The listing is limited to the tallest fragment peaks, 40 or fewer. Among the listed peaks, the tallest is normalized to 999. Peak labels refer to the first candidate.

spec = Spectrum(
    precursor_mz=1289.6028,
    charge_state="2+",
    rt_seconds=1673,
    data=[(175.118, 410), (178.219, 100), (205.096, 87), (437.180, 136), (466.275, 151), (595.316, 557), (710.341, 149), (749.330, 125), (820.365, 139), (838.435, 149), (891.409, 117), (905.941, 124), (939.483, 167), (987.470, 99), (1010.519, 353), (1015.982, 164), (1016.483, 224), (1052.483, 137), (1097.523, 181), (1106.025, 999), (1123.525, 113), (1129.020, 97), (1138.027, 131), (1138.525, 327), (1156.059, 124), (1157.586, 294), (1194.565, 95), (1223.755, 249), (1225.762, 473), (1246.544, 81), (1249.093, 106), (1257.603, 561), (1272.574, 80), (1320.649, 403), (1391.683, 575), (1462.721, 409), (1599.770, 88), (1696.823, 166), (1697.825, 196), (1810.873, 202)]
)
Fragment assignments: 175.118 [y1] | 466.275 [y3] | 595.316 [y4] | 710.341 [y5] | 838.435 [y6] | 939.483 [y7] | 1010.519 [y8] | 1157.586 [y9] | 1320.649 [y10] | 1391.683 [y11] | 1462.721 [y12] | 1599.770 [y13] | 1696.823 [y14] | 1810.873 [y16] | 905.941 [y16^2] | 987.470 [y17^2] | 1015.982 [y18^2] | 1138.027 [y20^2] | 205.096 [b2] | 820.365 [b16^2] | 1106.025 [y20-CH4SO^2] | 1129.020 [y20-H2O^2] | 1052.483 [b11-CH4SO] | 1123.525 [b12-CH4SO] | 1194.565 [b13-CH4SO] | 1257.603 [precursor-CH4SO^2] | 1016.483 [y18^2+i] | 1138.525 [y20^2+i] | 1697.825 [y14+i]
Putative peptide: FGVPM(ox)GYGGPHAAYFATKDEYKR
Reliability: confident, 99%
Mods: oxidation on M5 | Chemical formula: C119H168N30O33S | Monoisotopic mass: 2577.2111 Da | Precursor mass error: -7.8 ppm | Backbone bonds with an ion: 18 of 22 | Source protein: Glycine dehydrogenase (decarboxylating) (gcvP, A5FMT0) | Protein positions: 269-291 | Organism: Flavobacterium johnsoniae | Measured neutral mass: 2577.191 Da | Order not shown by the fragments: F1-G2, P4-M5, Y21-K22

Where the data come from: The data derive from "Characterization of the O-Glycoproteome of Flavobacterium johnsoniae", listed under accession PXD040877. organism=Flavobacterium johnsoniae UW101. Experimental condition: strain: UW101; material: soluble fraction; extract: SDS-PAGE gel bands, trypsin digest. Enzyme: trypsin. What were the spectra measured on? Orbitrap Fusion Lumos.